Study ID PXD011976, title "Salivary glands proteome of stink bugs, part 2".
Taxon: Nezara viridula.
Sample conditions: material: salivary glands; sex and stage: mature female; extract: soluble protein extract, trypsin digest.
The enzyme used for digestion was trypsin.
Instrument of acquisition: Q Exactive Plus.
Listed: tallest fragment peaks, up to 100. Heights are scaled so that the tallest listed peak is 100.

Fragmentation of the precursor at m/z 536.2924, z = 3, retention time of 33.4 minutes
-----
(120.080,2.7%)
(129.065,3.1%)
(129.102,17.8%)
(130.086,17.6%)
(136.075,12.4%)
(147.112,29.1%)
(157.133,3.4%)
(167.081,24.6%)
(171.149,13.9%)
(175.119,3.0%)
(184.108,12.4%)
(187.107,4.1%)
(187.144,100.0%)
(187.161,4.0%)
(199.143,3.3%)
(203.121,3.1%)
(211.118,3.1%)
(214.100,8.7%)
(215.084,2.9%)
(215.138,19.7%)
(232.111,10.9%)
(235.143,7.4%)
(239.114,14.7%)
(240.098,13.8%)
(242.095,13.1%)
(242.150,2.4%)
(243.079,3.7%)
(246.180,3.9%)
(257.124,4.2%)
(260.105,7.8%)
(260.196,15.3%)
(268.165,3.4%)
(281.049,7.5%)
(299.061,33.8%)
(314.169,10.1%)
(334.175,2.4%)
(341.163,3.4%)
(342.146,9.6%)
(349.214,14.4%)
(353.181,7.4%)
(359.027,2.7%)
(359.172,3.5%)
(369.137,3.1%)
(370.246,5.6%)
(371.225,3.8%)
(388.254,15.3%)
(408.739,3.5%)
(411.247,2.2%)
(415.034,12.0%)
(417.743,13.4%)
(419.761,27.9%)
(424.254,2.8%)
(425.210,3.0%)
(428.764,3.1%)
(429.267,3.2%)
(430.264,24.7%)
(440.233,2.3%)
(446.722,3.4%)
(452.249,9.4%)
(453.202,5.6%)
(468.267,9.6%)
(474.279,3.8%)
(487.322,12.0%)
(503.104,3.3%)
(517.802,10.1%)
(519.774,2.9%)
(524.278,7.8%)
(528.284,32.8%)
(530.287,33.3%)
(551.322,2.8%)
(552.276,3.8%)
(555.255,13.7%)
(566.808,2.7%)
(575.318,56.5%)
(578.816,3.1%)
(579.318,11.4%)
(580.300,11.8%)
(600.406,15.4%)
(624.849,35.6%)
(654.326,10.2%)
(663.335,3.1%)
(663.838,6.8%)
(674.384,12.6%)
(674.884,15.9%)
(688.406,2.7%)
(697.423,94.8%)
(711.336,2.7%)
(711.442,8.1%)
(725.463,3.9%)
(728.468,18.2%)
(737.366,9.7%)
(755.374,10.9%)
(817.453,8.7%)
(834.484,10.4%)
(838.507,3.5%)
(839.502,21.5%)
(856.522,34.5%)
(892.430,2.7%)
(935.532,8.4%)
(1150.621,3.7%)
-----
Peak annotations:
* 147.112 = y1
* 246.180 = y2
* 430.264 = y4
* 697.423 = y7
* 349.214 = y7++
* 834.484 = y8
* 417.743 = y8++
* 935.532 = y9
* 468.267 = y9++
* 517.802 = y10++
* 575.318 = y11++
* 624.849 = y12++
* 674.384 = y13++
* 260.105 = b2
* 359.172 = b3
* 129.102 = y1-H2O
* 130.086 = y1-NH3
* 817.453 = y8-NH3
* 408.739 = y8-H2O++
* 566.808 = y11-NH3++
* 242.095 = b2-H2O
* 243.079 = b2-NH3
* 341.163 = b3-H2O
* 342.146 = b3-NH3
* 440.233 = b4-H2O
* 555.255 = b5-H2O
* 654.326 = b6-H2O
* 755.374 = b7-H2O
* 892.430 = b8-H2O
* 446.722 = b8-H2O++
* 580.300 = b11-H2O++
* 232.111 = a2
* 530.287 = prec-H2O+++
* 171.149 = internal VV-CO
* 187.107 = internal SV
* 199.143 = internal VV
* 211.118 = internal TH-CO
* 239.114 = internal TH
* 268.165 = internal PGL
* 314.169 = internal VVD
* 452.249 = internal PGLPS
* 674.884 = y13++ isotope
Putative peptide: QMVVDVTHPGLPSVK [99%]
Elemental formula: C71H119N19O21S; Theoretical neutral mass: 1605.8549 Da; Intensity explained: 50%; Protein: 40S ribosomal protein S24 (NEZAVI_LOCUS15581, A0A9P0HTF2); Location: 23-37; Taxon: Nezara viridula; Residues whose order the peaks leave open: Q1-M2, P9-L11, P12-S13